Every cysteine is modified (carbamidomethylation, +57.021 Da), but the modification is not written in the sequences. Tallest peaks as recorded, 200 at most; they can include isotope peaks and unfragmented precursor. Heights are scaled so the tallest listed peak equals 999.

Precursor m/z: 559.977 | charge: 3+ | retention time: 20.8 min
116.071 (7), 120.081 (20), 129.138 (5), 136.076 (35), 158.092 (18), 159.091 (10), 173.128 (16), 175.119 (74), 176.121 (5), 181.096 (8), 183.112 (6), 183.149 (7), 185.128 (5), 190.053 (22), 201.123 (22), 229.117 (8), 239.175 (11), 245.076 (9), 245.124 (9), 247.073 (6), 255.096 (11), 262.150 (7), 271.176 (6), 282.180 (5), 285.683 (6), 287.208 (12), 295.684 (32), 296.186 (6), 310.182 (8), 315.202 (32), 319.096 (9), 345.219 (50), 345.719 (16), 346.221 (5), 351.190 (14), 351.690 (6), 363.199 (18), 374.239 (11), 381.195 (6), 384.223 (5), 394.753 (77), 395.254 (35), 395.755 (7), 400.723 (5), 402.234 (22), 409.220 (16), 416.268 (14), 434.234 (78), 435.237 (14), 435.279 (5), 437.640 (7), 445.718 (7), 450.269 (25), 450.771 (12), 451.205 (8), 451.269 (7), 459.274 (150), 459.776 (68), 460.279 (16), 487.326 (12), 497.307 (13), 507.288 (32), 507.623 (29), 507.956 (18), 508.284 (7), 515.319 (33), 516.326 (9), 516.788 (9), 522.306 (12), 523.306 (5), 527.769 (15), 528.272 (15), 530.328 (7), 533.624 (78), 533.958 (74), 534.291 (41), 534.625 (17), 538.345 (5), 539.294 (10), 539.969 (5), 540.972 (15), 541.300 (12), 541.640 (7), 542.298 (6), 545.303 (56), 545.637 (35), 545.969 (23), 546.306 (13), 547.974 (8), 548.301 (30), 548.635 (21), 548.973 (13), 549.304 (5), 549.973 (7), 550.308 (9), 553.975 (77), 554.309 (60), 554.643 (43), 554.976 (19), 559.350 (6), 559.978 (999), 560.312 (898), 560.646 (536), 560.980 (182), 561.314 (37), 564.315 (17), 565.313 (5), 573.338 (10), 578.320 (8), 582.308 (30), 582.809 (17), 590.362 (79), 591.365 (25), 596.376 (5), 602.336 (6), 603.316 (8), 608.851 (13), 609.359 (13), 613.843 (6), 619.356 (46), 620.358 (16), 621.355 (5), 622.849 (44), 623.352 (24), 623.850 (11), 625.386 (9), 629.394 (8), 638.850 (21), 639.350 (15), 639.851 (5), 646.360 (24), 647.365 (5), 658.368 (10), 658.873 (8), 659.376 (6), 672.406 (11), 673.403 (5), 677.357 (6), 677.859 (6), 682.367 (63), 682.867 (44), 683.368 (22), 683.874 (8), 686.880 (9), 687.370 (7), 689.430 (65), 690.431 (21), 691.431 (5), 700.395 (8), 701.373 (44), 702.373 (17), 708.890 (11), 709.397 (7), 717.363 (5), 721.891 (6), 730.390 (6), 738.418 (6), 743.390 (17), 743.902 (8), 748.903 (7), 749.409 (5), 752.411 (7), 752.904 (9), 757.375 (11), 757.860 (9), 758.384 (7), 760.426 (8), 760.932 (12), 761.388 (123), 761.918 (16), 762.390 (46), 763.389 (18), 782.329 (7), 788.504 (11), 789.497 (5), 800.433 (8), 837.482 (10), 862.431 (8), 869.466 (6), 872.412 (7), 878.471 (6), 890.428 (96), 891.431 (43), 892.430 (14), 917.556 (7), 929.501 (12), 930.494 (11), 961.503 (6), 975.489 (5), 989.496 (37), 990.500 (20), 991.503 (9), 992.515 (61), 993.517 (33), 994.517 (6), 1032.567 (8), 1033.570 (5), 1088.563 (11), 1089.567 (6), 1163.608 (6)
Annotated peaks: [(175.119, "y1"), (262.150, "y2"), (363.199, "y3"), (434.234, "y4"), (590.362, "y5"), (295.684, "y5(2+)"), (689.430, "y6"), (345.219, "y6(2+)"), (788.504, "y7"), (394.753, "y7(2+)"), (459.274, "y8(2+)"), (1032.567, "y9"), (516.788, "y9(2+)"), (1163.608, "y10"), (582.308, "y10(2+)"), (638.850, "y11(2+)"), (682.367, "y12(2+)"), (760.426, "y13(2+)"), (507.288, "y13(3+)"), (540.972, "y14(3+)"), (315.202, "b3"), (402.234, "b4"), (515.319, "b5"), (646.360, "b6"), (761.388, "b7"), (381.195, "b7(2+)"), (890.428, "b8"), (445.718, "b8(2+)"), (989.496, "b9"), (1088.563, "b10"), (622.849, "b11(2+)"), (658.368, "b12(2+)"), (708.890, "b13(2+)"), (752.411, "b14(2+)"), (158.092, "y1-NH3"), (245.124, "y2-NH3"), (573.338, "y5-NH3"), (672.406, "y6-NH3"), (450.269, "y8-H2O(2+)"), (384.223, "b4-H2O"), (497.307, "b5-H2O"), (872.412, "b8-H2O"), (613.843, "b11-H2O(2+)"), (287.208, "a3"), (374.239, "a4"), (487.326, "a5"), (862.431, "a8"), (961.503, "a9"), (553.975, "precursor-H2O(3+)"), (559.978, "precursor(3+)"), (173.128, "internal SL-CO"), (183.112, "internal SL-H2O"), (201.123, "internal SL"), (229.117, "internal EV"), (245.076, "internal DE"), (247.073, "internal MD"), (176.121, "y1 iso1"), (296.186, "y5(2+) iso1"), (345.719, "y6(2+) iso1"), (346.221, "y6(2+) iso2"), (395.254, "y7(2+) iso1"), (395.755, "y7(2+) iso2"), (435.237, "y4 iso1"), (450.771, "y8-H2O(2+) iso1"), (451.269, "y8-H2O(2+) iso2"), (459.776, "y8(2+) iso1"), (460.279, "y8(2+) iso2"), (507.623, "y13(3+) iso1"), (507.956, "y13(3+) iso2"), (516.326, "b5 iso1"), (554.309, "precursor-H2O(3+) iso1"), (554.643, "precursor-H2O(3+) iso2"), (554.976, "precursor-H2O(3+) iso3"), (560.312, "precursor(3+) iso1"), (560.646, "precursor(3+) iso2"), (560.980, "precursor(3+) iso3"), (582.809, "y10(2+) iso1"), (591.365, "y5 iso1"), (623.352, "b11(2+) iso1"), (623.850, "b11(2+) iso2"), (639.350, "y11(2+) iso1"), (639.851, "y11(2+) iso2"), (647.365, "b6 iso1"), (658.873, "b12(2+) iso1"), (659.376, "b12(2+) iso2"), (673.403, "y6-NH3 iso1"), (682.867, "y12(2+) iso1"), (683.368, "y12(2+) iso2"), (683.874, "y12(2+) iso3"), (690.431, "y6 iso1"), (691.431, "y6 iso2"), (709.397, "b13(2+) iso1"), (760.932, "y13(2+) iso1"), (762.390, "b7 iso1"), (763.389, "b7 iso2"), (891.431, "b8 iso1"), (892.430, "b8 iso2"), (990.500, "b9 iso1"), (991.503, "b9 iso2"), (1033.570, "y9 iso1"), (1089.567, "b10 iso1")]
Candidates:
#1 GTK[+28.0313]SLMDEVVK[+28.0313]ATSR (prob. 0.90)
Molecular formula: C71H128N20O24S; Explained intensity: 78%; Bond coverage: 14 of 14; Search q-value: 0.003; Organism: Mus musculus; Neutral mass: 1676.909 Da

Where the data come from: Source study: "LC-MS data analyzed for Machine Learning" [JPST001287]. Organism: Mus musculus. Method study using machine learning to classify true peptide chromatographic peaks versus noise in LC-MS/MS data. Tryptic digests of a single mouse liver were analysed unlabelled for algorithm training and evaluation, and as a 1:1 mixture of light and heavy dimethyl-labelled peptides for a quantitative test. Recorded for this sample: strain: C57BL/6; material: liver; health: healthy adult male; extract: tryptic and Lys-C peptides; mix: light and heavy dimethyl-labelled liver digest 1:1. The proteins underwent trypsin digestion. Instrument = Q Exactive.